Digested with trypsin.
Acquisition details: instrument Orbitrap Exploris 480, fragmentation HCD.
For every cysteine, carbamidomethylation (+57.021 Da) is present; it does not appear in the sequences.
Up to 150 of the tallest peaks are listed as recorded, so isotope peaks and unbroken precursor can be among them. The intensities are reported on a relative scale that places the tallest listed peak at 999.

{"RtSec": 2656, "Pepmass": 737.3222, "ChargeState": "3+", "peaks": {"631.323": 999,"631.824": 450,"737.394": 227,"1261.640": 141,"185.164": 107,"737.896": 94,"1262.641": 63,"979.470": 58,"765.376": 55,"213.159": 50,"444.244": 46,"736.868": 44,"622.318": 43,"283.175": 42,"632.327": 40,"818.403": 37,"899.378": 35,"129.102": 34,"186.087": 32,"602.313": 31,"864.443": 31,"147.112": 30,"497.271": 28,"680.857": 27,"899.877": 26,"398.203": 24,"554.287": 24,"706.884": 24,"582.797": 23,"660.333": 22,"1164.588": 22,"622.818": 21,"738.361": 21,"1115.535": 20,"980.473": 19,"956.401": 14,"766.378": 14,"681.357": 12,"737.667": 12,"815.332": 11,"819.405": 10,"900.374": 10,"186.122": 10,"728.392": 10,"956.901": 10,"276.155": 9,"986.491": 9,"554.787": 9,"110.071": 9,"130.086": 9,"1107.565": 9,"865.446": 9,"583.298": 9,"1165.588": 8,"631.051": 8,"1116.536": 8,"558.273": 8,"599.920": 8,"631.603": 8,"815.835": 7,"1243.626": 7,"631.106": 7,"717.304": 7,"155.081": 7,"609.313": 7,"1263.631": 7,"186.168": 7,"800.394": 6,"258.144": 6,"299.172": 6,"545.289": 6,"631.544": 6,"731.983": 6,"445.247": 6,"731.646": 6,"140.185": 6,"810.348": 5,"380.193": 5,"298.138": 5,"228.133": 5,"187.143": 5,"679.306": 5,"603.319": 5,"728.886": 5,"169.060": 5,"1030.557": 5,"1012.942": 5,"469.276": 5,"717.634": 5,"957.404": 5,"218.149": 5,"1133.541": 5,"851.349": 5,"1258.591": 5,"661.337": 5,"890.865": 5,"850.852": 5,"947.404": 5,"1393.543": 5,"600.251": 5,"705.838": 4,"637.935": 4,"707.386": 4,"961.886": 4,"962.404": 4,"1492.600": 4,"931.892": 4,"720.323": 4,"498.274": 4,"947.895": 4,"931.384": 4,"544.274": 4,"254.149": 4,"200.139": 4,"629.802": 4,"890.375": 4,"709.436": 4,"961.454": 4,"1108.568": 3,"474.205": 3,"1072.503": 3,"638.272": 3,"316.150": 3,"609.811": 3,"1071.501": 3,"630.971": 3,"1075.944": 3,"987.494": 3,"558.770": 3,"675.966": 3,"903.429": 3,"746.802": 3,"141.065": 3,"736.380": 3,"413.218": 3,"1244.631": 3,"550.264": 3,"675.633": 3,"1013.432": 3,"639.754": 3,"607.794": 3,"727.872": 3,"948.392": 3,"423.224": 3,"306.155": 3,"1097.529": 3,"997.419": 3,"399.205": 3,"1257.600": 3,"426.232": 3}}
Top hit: ANINPAHVDSEDHMESNMAK
Estimated probability: 45%
Other contenders: ANINPAHVDSEEHMDSNMAK, 40%
More than one sequence is compatible with the scan.
Explained peaks for the leading candidate: y16++ at 899.378; y1-H2O at 129.102; b2 at 186.087; y1 at 147.112; y16++ 13C at 899.877; y17++ at 956.401; y14++ at 815.332; y16++ 13C2 at 900.374; y17++ 13C at 956.901; H immonium at 110.071; y1-NH3 at 130.086; y14++ 13C at 815.835; b3 at 299.172; parent-NH3+++ 13C at 731.983; parent-NH3+++ at 731.646; y7 at 810.348; y6 at 679.306; b2-NH3 at 169.060; y18++ at 1012.942; y17++ 13C2 at 957.404; y2 at 218.149; y15++ 13C at 851.349; y16-NH3++ at 890.865; y15++ at 850.852; y8 at 947.404; y12 at 1393.543; y17+++ at 637.935; y13 at 1492.600; b17++ 13C at 931.892; b17++ at 931.384; y2-H2O at 200.139; y16-H2O++ at 890.375; y8++ at 474.205; y17+++ 13C at 638.272; y18+++ 13C at 675.966; y13++ at 746.802; y5 at 550.264; y18+++ at 675.633; y11++ at 639.754
Probably mixed in: LVPGKDVYGTPAEK (2+, m/z 737.40): b2 at 213.159; y2 at 276.155; y4 at 444.244; y5 at 545.289; y6 at 602.313; y7 at 765.376; y8 at 864.443; y9 at 979.470; b10 at 1030.557; y10 at 1107.565; y11 at 1164.588; y12 at 1261.640